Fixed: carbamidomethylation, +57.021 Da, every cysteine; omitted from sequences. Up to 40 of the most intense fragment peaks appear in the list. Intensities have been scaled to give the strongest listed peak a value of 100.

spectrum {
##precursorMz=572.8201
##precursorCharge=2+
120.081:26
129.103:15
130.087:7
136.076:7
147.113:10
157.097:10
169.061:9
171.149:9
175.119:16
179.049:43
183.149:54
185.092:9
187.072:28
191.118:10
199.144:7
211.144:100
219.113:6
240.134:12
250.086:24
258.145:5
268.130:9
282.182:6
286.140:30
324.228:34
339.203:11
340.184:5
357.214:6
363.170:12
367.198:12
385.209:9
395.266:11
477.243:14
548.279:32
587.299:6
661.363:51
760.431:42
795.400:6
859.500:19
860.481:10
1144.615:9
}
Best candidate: EGVVVLASTNR
Reliability: 0.99
Modified residues: none
Chemical formula: C48H85N15O17
Theoretical neutral mass: 1143.6248 Da
Mass error: +0.8 ppm
Cleavages seen: 7 of 10
Measured neutral mass: 1143.626 Da
Peak labels:
b_2-H2O	169.061
y_1	175.119
b_2	187.072
a_3	258.145
b_3-H2O	268.130
b_3	286.140
a_4	357.214
b_4-H2O	367.198
b_4	385.209
y_4	477.243
y_5	548.279
y_6	661.363
y_7	760.431
y_8	859.500

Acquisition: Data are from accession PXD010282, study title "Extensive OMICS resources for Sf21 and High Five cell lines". Species in the dataset: Spodoptera frugiperda and Trichoplusia ni. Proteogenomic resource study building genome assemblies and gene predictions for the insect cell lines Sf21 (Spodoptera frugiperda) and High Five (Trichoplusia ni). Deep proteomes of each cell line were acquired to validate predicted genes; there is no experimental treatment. Digestion of the proteins employed trypsin. Where isotope peaks gave a fragment's charge, it was converted to its singly charged m/z.